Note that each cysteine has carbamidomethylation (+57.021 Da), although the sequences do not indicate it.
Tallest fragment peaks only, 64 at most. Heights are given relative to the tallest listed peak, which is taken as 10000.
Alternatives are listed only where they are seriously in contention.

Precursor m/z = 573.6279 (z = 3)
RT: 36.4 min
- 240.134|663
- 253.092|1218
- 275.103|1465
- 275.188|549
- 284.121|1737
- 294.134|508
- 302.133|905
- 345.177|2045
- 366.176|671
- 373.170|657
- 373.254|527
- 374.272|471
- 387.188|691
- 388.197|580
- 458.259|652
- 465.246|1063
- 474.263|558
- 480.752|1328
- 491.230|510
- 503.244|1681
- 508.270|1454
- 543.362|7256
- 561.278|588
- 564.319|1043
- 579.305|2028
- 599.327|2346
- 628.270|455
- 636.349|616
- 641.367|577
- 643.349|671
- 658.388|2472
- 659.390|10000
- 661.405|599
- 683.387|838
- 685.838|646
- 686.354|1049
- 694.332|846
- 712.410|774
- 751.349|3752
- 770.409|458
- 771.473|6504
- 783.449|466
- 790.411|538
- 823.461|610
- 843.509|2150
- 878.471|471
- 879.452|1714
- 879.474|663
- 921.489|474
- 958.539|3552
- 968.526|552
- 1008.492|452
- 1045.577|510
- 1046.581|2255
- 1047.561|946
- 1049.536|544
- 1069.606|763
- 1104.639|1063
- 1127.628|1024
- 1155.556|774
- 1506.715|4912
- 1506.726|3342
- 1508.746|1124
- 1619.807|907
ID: VLHDVFEKGDAWFR
Est. probability: 0.99
Mods: none | Calculated mass: 1717.8576 Da | Error: +2.5 ppm | Cleavages seen: 10 of 13 | From protein: Very-long-chain acyl-CoA synthetase (CCNA_02384, A0A0H3CAI6) | Location: 428-441 | Organism: Caulobacter vibrioides
Assigned peaks:
LHD internal 366.176
b4+ 465.246
y3+ 508.270
b5+ 564.319
y4+ 579.305
y5+ 694.332
y6+ 751.349
y7+ 879.452
b8+ 968.526
y8+ 1008.492
y9+ 1155.556
y12+ 1506.715
y13+ 1619.807
Another precursor seems to contribute: VSDALDGLVVR, 2+, precursor 572.32. Ions: b3+ 302.133, b4+ 373.170, y3+ 373.254, y5+ 543.362, y6+ 658.388, y7+ 771.473

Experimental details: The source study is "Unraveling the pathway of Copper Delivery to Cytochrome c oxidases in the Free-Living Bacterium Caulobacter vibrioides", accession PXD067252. Sample origin: Caulobacter vibrioides NA1000. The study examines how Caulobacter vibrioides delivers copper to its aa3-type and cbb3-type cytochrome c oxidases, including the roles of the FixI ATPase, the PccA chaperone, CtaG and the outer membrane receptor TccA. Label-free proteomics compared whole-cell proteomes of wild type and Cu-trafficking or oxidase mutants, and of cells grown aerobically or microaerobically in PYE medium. The sample: strain: NA1000; material: whole cells. Protein digestion was performed with trypsin. MS used: timsTOF Pro.